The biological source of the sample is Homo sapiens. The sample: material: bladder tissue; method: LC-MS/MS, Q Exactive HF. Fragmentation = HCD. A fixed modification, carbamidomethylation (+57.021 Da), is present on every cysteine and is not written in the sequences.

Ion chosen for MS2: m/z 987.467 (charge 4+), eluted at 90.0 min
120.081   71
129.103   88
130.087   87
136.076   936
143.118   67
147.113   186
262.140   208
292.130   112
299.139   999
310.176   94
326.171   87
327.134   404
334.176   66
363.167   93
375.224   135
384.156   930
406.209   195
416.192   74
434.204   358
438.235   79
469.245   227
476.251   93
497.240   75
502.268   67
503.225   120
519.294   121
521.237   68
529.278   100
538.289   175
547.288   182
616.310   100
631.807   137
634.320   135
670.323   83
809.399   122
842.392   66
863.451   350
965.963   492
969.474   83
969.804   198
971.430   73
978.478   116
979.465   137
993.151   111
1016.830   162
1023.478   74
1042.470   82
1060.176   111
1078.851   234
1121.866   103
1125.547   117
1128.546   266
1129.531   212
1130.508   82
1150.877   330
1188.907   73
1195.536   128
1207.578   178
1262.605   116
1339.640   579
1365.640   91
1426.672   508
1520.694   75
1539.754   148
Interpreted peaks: 147.113: y1 +K; 262.140: y2 +D; 375.224: y3 +L; 538.289: y4 +Y; 863.451: y7 +PEV; 978.478: y8 +D; 1125.547: y9 +F; 1262.605: y10 +H; 631.807: y10 2+; 809.399: y14 2+; 965.963: y17 2+ +PTD; 1023.478: y18 2+ +D; 1128.546: y20 2+ +PL; 969.474: y27 3+; 993.151: y28 3+ +A; 1016.830: y29 3+ +A; 1078.851: y31 3+ +GE; 1121.866: y32 3+ +E; 1150.877: y33 3+ +S; 1207.578: y35 3+ +GL; 327.134: b2 +YY; 384.156: b3 +G; 497.240: b4 +L; 129.103: y1-H2O; 130.087: y1-NH3; 310.176: y5-H2O 2+; 299.139: a2; 469.245: a4; 326.171: int(DPL); 334.176: int(YGL); 120.081: immonium F; 136.076: immonium Y; 969.804: y27 3+ M+1
ID: YYGLSEGEAAGRPAGPDPLDPTDLNGAHFDPEVYLDK (near certain)
Molecular formula: C176H256N44O60
Explained intensity: 64%
Bond coverage: 20 of 36
Source protein: Vacuolar protein sorting-associated protein 51 homolog (VPS51, Q9UID3)
Protein positions: 40-76
Taxon: Homo sapiens
Precursor neutral mass: 3945.839 Da
Another precursor seems to contribute: AASGFISPLSAECMLQYK/2 at m/z 986.98, with 434.204: b5; 438.235: y3; 547.288: b6; 634.320: b7; 842.392: y6; 971.430: y7; 1042.470: y8; 1339.640: y11; 1426.672: y12; 1539.754: y13